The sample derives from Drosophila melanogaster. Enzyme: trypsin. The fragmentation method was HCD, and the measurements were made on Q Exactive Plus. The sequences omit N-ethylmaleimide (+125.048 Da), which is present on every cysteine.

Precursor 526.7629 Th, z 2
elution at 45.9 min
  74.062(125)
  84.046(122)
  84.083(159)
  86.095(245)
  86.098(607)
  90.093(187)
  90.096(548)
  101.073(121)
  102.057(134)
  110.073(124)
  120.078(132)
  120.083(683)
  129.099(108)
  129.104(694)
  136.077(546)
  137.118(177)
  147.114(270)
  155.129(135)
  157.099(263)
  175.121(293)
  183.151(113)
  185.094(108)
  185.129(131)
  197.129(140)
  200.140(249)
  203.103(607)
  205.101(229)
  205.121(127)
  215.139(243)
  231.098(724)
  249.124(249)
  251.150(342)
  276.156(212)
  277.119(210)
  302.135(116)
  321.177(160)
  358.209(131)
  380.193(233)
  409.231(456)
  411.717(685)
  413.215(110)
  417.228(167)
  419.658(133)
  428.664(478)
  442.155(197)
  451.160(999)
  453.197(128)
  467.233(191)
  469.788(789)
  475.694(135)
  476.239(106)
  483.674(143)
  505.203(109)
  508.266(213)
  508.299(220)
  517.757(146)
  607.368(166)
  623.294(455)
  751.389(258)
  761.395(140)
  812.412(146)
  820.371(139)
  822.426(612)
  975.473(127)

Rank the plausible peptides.
TEAKDFWR (99%)

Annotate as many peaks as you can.
102.06 imm(E), 120.08 imm(F), 175.12 y1, 203.10 a2, 231.10 b2, 302.14 b3, 411.72 y6^2, 467.23 y7-H2O^2, 476.24 y7^2, 508.27 y3, 517.76 parent-H2O^2, 623.29 y4, 751.39 y5, 822.43 y6

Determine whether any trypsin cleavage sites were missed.
1; cleavage was missed after K4.